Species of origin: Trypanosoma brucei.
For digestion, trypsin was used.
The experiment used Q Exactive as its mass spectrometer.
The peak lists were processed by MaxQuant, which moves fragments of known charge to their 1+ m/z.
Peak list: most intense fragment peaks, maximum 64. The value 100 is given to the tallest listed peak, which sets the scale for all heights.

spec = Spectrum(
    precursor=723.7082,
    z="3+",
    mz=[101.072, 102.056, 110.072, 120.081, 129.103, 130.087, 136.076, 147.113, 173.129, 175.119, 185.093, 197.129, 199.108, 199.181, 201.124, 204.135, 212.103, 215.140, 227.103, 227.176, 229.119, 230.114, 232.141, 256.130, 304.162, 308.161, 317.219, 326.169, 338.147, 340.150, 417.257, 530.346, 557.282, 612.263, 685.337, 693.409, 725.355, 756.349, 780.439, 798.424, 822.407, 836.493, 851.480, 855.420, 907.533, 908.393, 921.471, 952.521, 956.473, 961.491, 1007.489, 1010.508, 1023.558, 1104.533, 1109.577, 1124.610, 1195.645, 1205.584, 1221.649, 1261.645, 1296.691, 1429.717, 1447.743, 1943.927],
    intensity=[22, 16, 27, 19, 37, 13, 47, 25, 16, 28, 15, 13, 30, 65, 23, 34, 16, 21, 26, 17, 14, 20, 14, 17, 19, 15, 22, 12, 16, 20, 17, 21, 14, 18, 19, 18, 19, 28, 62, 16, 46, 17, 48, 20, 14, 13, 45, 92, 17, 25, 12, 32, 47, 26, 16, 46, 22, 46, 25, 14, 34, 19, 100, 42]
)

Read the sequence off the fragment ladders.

A neutral mass of 2168.103 Da follows from the precursor at m/z 723.7082 with charge 3+.

y ladder (C-terminus first), start = water + proton (19.018):
y1 175.119: +156.101 = R
y2 232.141: +57.022 = G
y3 417.257: +185.116 = K(+57.02)
y4 530.346: +113.089 = L/I
y5 693.409: +163.063 = Y
y6 780.439: +87.030 = S
y7 851.480: +71.041 = A
y8 952.521: +101.041 = T
y9 1023.558: +71.037 = A
y10 1124.610: +101.052 = T
y11 1195.645: +71.035 = A
y12 1296.691: +101.046 = T
Between the last y ion and the whole peptide (MH+): 872.42 = a gap (residues unknown)

Sequence with mass gaps: {872.42}TATATASYLK[Carbamidomethyl]GR. Mass does not tell L from I, so L stands for either.

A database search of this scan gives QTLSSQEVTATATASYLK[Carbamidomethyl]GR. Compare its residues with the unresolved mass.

QTLSSQEV accounts for the 872.42 gap (calc. 872.424).
The peptide's calculated mass is 2168.107 Da.

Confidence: 90%
Annotated peaks: 952.521: y8, 780.439: y6, 851.480: y7, 1023.558: y9, 136.076: immonium Y, 1124.610: y10, 1296.691: y12, 756.349: b7-18, 175.119: y1, 101.072: a1, 1195.645: y11, 530.346: y4, 230.114: b2, 855.420: b8-18, 693.409: y5, 417.257: y3, 956.473: b9-18, 212.103: b2-18, 102.056: immonium E, 232.141: y2, 326.169: b3-17